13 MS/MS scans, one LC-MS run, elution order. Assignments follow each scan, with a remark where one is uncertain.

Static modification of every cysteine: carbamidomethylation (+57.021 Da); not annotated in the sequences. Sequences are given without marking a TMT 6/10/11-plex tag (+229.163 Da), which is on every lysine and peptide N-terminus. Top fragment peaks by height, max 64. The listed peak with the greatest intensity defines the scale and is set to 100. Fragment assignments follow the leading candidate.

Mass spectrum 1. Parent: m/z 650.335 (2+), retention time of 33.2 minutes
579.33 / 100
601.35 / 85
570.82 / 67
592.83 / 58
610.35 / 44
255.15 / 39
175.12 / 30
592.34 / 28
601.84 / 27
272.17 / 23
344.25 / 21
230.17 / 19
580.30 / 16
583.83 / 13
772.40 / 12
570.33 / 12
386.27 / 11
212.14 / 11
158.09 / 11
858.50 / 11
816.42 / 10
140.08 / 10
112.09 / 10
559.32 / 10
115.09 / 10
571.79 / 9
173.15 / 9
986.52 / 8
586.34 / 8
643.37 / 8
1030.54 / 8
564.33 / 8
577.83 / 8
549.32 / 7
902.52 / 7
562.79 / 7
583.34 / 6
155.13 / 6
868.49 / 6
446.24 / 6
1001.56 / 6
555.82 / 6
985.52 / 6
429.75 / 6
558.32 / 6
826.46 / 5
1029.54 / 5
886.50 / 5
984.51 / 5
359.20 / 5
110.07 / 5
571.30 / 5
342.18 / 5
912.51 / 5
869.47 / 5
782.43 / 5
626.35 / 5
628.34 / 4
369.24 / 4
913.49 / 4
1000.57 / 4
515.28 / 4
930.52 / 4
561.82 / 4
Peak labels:
precursor-H3PO4++ 601.35
y2-NH3 255.15
y1 175.12
y2 272.17
cleaved tag 230.17
b1 386.27
y1-NH3 158.09
y8-H3PO4 816.42
immonium R-NH3 112.09
y5 559.32
b4-H3PO4 643.37
y4 446.24
y3 359.20
y3-NH3 342.18
y6-H3PO4 628.34
b7-H3PO4 930.52
Likeliest peptide: RSTS(ph)LSSPR, probability 0.85; RS(ph)TSLSSPR, probability 0.10
The doubt is over which residue is modified.

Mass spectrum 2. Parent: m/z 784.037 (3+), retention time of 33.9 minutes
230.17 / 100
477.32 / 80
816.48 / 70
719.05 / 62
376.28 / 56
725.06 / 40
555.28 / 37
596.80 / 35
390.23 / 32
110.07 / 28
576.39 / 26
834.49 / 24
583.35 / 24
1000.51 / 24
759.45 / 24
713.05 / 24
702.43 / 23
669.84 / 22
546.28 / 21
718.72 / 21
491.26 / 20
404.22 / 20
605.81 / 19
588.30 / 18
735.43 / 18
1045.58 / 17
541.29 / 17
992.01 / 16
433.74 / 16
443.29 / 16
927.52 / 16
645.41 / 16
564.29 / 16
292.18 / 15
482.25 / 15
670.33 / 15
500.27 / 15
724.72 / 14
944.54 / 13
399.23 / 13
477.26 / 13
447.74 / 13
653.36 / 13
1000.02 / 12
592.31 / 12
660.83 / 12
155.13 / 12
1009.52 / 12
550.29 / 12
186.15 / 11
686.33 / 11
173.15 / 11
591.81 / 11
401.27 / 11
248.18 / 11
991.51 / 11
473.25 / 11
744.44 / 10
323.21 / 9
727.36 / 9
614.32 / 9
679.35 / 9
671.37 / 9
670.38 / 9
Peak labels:
cleaved tag 230.17
y2 477.32
y7-H3PO4 816.48
y1 376.28
b9-H3PO4++ 555.28
immonium H 110.07
y3 576.39
b4-H3PO4 583.35
y6-H3PO4 759.45
y5-H3PO4 702.43
b11-H3PO4++ 669.84
b8-H3PO4++ 491.26
b6-H3PO4++ 404.22
b10-H3PO4++ 605.81
y9-H3PO4 1045.58
b2 443.29
y4-H3PO4 645.41
b4-H3PO4++ 292.18
y8-H3PO4 944.54
b7-H3PO4++ 447.74
y4-H3PO4++ 323.21
b5-H3PO4 670.38
Likeliest peptide: GRAS(ph)SHSSQTQGGGS(ph)VTK, probability 0.85; GRASS(ph)HSSQTQGGGS(ph)VTK, probability 0.05
The doubt is over which residue is modified.

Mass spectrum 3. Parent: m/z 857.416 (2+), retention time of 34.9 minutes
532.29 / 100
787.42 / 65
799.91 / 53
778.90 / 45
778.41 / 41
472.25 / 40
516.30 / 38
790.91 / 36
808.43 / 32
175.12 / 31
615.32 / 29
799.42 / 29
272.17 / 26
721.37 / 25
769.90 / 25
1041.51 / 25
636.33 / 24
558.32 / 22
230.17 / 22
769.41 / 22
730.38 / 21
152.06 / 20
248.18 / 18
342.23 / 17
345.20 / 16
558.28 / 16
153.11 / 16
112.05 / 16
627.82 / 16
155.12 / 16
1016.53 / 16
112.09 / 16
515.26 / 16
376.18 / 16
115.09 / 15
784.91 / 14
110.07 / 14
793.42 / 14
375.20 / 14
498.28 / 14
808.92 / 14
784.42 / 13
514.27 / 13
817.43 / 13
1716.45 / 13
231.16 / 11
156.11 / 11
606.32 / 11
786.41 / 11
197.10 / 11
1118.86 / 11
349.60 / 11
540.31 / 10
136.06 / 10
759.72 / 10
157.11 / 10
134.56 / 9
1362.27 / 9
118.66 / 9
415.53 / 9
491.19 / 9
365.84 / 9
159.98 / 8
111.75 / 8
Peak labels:
y4 532.29
precursor-H3PO4++ 808.43
y1 175.12
b6-H3PO4 799.42
b11-H3PO4++ 721.37
y11-H3PO4++ 636.33
b3 558.32
cleaved tag 230.17
b1 345.20
immonium R-NH3 112.09
y4-NH3 515.26
y4-H2O 514.27
y6 817.43
b3-H2O 540.31
y1-H2O 157.11
Likeliest peptide: DGRSAT(ph)REPPYR, probability 0.55; DGRS(ph)ATREPPYR, probability 0.35
The doubt is over which residue is modified.

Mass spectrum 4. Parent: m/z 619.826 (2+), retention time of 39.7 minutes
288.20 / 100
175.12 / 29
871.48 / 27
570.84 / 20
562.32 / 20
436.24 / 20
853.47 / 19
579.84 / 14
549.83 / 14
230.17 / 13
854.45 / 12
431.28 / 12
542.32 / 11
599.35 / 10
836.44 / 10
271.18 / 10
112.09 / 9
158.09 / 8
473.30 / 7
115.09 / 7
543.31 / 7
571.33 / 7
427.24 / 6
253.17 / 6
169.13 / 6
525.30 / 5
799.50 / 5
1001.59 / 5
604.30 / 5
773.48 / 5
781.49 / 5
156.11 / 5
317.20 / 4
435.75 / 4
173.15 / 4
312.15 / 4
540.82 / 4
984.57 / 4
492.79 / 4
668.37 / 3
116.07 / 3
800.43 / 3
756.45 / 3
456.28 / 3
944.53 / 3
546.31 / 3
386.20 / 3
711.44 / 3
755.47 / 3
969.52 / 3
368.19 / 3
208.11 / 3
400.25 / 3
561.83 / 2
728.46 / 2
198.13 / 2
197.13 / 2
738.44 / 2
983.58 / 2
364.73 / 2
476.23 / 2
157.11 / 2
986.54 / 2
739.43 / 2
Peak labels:
y2 288.20
y1 175.12
precursor-H3PO4++ 570.84
b6-H3PO4 853.47
cleaved tag 230.17
b3-H3PO4 542.32
y5 599.35
y2-NH3 271.18
immonium R-NH3 112.09
y1-NH3 158.09
b2 473.30
b6-H3PO4++ 427.24
int. PV-CO 169.13
b1 317.20
int. PVD 312.15
y6-H3PO4 668.37
b2-NH3 456.28
y3-NH3 386.20
int. PV 197.13
b5-H3PO4 738.44
b6++ 476.23
y1-H2O 157.11
Likeliest peptide: SRS(ph)PVDLR, probability 0.99

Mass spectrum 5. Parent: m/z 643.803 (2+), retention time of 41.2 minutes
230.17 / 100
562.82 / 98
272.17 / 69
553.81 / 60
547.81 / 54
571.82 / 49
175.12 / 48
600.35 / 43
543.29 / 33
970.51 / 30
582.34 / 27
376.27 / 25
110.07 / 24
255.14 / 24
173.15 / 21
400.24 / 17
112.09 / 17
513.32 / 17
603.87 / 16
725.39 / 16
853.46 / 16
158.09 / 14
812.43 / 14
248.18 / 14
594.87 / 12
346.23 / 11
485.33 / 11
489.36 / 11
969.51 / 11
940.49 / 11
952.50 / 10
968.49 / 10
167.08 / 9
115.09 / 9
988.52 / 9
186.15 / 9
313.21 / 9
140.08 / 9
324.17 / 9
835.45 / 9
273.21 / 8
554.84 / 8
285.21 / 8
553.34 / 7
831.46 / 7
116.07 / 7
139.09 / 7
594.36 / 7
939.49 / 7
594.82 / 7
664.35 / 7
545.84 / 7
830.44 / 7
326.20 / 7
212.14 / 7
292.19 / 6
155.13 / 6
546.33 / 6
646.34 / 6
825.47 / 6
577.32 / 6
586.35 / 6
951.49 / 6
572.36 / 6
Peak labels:
cleaved tag 230.17
y2 272.17
y1 175.12
y5 543.29
y2-NH3 255.14
b2-CH4SO 400.24
immonium R-NH3 112.09
b3-CH4SO 513.32
y7-H3PO4 725.39
y1-NH3 158.09
y8-H3PO4 812.43
precursor-H3PO4++ 594.82
b6-H3PO4 830.44
b4-H3PO4 646.34
b3 577.32
Likeliest peptide: M(ox)SLS(ph)PSSPR, probability 0.60; M(ox)SLSPSS(ph)PR, probability 0.35
The doubt is over which residue is modified.

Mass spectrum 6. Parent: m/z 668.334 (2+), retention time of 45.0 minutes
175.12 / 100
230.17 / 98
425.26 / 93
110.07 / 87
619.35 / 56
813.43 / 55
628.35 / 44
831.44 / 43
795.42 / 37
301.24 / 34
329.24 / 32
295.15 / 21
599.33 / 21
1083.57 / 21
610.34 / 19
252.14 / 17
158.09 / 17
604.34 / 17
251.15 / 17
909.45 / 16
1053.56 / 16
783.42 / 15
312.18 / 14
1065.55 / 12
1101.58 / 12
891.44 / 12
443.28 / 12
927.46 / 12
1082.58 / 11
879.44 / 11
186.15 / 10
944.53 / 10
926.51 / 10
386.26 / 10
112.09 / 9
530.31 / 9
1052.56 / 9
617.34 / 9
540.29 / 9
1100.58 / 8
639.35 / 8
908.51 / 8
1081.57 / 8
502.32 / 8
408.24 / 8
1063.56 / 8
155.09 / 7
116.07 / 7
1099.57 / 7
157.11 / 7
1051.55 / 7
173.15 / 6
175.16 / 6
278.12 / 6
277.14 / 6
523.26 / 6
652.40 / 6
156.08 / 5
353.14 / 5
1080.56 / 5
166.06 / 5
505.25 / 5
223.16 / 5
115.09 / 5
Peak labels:
y1 175.12
cleaved tag 230.17
y3 425.26
immonium H 110.07
precursor-H3PO4++ 619.35
b7-H3PO4 813.43
a1 301.24
b1 329.24
y2-NH3 295.15
b5-H3PO4 599.33
y1-NH3 158.09
int. LH 251.15
y9-H3PO4 909.45
y2 312.18
b3 443.28
b8-H3PO4 926.51
b2 386.26
immonium R-NH3 112.09
b4 530.31
y4 540.29
y5 639.35
a4 502.32
y3-NH3 408.24
y1-H2O 157.11
y4-NH3 523.26
int. LH-CO 223.16
Likeliest peptide: VGGSS(ph)VDLHR, probability 0.95

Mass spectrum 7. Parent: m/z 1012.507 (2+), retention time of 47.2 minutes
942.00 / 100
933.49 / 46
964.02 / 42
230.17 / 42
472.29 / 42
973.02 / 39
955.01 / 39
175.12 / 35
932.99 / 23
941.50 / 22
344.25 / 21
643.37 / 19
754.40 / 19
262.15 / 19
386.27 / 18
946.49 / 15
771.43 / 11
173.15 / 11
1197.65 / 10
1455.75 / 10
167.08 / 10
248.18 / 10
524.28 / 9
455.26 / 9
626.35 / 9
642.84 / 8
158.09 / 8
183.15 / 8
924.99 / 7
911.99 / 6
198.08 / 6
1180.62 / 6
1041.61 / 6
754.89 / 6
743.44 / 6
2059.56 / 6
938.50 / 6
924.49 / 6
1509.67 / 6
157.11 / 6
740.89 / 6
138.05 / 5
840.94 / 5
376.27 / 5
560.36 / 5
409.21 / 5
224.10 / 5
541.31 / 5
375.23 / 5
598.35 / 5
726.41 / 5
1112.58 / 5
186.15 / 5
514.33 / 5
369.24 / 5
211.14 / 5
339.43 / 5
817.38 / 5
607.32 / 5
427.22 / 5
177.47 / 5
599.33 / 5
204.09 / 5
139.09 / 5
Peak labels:
cleaved tag 230.17
y4 472.29
y1 175.12
b3 643.37
b4-NH3 754.40
y2 262.15
b1 386.27
b4 771.43
b8 1197.65
y4-NH3 455.26
b3-NH3 626.35
b9++ 642.84
y1-NH3 158.09
b8-NH3 1180.62
a4 743.44
y1-H2O 157.11
y5-H3PO4 541.31
y3 375.23
b2 514.33
int. PSIE 427.22
b8++ 599.33
Likeliest peptide: RQEQPSIESTS(ph)PISR, probability 0.95

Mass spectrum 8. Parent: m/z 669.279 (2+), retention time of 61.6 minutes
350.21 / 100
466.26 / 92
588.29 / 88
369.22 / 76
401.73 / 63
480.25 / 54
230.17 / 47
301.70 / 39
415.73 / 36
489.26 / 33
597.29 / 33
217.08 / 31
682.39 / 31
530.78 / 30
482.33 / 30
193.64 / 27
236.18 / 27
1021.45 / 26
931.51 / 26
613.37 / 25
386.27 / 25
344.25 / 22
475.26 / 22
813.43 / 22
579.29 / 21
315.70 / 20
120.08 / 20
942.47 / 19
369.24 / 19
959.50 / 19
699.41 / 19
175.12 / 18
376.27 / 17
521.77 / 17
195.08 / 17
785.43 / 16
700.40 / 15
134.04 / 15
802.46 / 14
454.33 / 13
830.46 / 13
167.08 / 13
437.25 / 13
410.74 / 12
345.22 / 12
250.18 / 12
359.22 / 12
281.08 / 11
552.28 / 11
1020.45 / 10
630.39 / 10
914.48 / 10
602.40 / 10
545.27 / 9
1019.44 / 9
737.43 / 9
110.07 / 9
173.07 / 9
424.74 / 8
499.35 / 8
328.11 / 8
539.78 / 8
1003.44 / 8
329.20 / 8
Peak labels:
b4-H3PO4++ 350.21
b6-H3PO4++ 480.25
cleaved tag 230.17
b5-H3PO4++ 415.73
y2-CH4SO 217.08
b2-NH3 482.33
b3-NH3 613.37
b1 386.27
b6-H3PO4 959.50
b4-H3PO4 699.41
y1 134.04
b5-H3PO4 830.46
y2 281.08
b3 630.39
a3 602.40
b2 499.35
Likeliest peptide: RLMS(ph)MEM(ox)D, probability 0.99

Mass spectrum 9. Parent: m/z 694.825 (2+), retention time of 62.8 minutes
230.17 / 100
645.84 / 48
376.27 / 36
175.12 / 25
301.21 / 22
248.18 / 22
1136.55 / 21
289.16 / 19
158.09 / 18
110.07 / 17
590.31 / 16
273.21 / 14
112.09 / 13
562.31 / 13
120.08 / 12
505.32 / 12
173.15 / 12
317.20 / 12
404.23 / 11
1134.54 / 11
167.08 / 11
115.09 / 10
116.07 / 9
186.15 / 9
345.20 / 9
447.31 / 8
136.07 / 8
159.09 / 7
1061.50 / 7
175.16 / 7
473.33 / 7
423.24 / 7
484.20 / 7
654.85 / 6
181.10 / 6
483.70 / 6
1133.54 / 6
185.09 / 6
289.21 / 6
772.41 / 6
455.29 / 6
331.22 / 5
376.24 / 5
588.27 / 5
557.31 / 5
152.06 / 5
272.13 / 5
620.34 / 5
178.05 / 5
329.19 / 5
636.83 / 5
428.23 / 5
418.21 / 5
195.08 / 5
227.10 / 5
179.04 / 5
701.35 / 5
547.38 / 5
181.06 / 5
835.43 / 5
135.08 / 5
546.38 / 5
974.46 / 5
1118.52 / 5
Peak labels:
cleaved tag 230.17
precursor-H3PO4++ 645.84
y1 175.12
y3 289.16
y1-NH3 158.09
b3 590.31
immonium R-NH3 112.09
a3 562.31
b1 317.20
b2 404.23
immonium W 159.09
a1 289.21
a2 376.24
y6-H3PO4 588.27
y3-NH3 272.13
y4 418.21
y7-H3PO4 701.35
y9-H3PO4 974.46
Likeliest peptide: SSWLS(ph)TEGGR, probability 0.80; SSWLST(ph)EGGR, probability 0.20
The doubt is over which residue is modified.

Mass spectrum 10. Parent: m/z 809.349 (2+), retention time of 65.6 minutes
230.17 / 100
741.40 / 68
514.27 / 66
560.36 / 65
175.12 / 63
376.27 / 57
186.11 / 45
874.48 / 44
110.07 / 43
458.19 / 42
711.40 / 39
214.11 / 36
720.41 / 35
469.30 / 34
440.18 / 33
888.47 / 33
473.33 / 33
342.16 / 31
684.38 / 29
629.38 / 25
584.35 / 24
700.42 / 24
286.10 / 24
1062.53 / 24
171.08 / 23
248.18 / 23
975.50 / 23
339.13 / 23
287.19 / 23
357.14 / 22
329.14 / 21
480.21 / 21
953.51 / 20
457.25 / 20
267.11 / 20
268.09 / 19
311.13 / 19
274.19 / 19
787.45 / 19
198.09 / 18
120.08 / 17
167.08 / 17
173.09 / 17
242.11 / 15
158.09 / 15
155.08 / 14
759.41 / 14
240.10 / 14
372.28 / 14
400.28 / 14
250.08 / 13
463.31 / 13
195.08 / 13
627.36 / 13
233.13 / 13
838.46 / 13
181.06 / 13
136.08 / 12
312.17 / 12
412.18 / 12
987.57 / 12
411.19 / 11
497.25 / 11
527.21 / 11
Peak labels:
cleaved tag 230.17
y1 175.12
y5 457.25
y1-NH3 158.09
a2 372.28
b2 400.28
Likeliest peptide: LGT(ph)S(ph)SGGDPGGAPR, probability 0.20; LGT(ph)SS(ph)GGDPGGAPR, probability 0.20; LGTS(ph)S(ph)GGDPGGAPR, probability 0.15
The doubt is over which residue is modified.

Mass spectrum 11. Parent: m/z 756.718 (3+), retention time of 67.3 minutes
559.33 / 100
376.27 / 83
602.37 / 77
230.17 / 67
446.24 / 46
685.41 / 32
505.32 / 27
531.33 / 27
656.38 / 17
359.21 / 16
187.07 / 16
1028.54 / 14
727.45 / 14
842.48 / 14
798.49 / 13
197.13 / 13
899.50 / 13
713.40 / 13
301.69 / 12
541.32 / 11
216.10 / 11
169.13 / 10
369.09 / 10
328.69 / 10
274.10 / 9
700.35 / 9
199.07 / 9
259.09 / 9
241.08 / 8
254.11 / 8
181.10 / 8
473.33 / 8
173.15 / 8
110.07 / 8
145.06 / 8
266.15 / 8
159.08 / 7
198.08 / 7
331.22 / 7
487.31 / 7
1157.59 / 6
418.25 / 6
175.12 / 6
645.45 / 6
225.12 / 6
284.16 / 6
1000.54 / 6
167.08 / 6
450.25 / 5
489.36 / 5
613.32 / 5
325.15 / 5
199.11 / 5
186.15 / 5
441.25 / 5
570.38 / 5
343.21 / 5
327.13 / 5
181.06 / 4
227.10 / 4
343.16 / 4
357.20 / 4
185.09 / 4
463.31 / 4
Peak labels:
b3 559.33
y1 376.27
y3 602.37
cleaved tag 230.17
b2 446.24
y4-H3PO4 685.41
y2 505.32
a3 531.33
b4 656.38
b1 359.21
int. GE 187.07
b8 1028.54
b6 842.48
y5-H3PO4 798.49
int. PV 197.13
b7 899.50
y3++ 301.69
b3-H2O 541.32
int. SQ 216.10
int. PV-CO 169.13
int. SGE 274.10
int. EE 259.09
int. EE-H2O 241.08
int. SG 145.06
int. PVS-H2O 266.15
int. GE-CO 159.08
a1 331.22
y2-H2O 487.31
b9 1157.59
a2 418.25
int. PVS 284.16
int. PE-CO 199.11
y4-H3PO4++ 343.21
int. PE 227.10
Likeliest peptide: ESLPVSGEESQLT(ph)PEK, probability 0.99

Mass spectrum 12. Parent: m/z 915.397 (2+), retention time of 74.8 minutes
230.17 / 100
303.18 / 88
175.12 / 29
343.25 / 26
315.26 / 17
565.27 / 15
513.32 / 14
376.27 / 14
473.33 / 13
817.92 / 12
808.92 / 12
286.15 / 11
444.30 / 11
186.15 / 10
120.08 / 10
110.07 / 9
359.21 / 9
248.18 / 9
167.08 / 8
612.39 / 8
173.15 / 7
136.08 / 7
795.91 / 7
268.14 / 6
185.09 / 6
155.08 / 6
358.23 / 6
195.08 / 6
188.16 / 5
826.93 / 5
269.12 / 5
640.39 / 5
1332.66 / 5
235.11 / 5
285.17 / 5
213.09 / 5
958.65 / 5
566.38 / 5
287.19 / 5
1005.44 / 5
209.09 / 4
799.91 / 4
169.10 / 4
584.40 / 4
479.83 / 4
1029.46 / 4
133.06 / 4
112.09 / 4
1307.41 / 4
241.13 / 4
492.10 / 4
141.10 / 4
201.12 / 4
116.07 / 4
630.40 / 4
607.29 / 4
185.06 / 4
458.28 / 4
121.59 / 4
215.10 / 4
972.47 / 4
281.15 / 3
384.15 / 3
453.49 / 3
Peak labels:
cleaved tag 230.17
y2 303.18
y1 175.12
b1 343.25
a1 315.26
y4 565.27
b3-H2O 513.32
y2-NH3 286.15
b2 444.30
immonium F 120.08
b4-H2O 612.39
y2-H2O 285.17
immonium R-NH3 112.09
b4 630.40
Likeliest peptide: LTSVS(ph)S(ph)SVDFDQR, probability 0.30; LTSVSS(ph)S(ph)VDFDQR, probability 0.20; LTSVS(ph)SS(ph)VDFDQR, probability 0.15; LTS(ph)VSS(ph)SVDFDQR, probability 0.15
The doubt is over which residue is modified.

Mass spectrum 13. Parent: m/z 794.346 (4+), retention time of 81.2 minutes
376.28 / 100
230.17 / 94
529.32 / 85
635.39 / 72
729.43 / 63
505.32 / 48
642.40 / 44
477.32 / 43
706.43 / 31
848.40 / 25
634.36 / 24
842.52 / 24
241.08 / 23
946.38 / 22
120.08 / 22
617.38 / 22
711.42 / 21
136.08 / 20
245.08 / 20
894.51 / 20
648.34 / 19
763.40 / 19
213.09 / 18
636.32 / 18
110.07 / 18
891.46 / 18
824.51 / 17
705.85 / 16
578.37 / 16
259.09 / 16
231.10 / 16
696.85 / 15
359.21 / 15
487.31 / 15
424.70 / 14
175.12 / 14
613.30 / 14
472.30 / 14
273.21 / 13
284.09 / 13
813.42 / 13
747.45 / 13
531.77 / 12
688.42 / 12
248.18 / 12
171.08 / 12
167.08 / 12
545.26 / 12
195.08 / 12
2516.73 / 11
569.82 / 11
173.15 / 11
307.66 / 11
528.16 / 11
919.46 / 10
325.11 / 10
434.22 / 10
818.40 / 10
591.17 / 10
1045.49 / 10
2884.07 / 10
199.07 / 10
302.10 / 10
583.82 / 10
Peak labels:
y1 376.28
cleaved tag 230.17
b3 529.32
y4 635.39
b5 729.43
b4 642.40
y2 477.32
y5 706.43
b6 842.52
int. EE-H2O 241.08
y4-H2O 617.38
b5-H2O 711.42
int. ED 245.08
y7 894.51
b6-H2O 824.51
y3 578.37
int. EE 259.09
int. EE-CO 231.10
a1 273.21
int. DEG-H2O 284.09
y5-H2O 688.42
int. DEG 302.10
Likeliest peptide: ALDISLS(ph)S(ph)GEEDEGDEEDSTAGTTK, probability 0.85

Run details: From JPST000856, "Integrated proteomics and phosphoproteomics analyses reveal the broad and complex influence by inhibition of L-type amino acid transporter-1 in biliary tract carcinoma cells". The sample material stems from Homo sapiens. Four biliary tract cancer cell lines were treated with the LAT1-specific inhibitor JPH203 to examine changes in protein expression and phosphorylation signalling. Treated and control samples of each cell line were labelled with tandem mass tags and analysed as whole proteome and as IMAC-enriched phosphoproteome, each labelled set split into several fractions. Experimental condition: strain: HuCCT1; material: biliary tract cancer cells; extract: IMAC phosphopeptide enrichment. Digestion of the proteins employed trypsin. MS used: Q Exactive.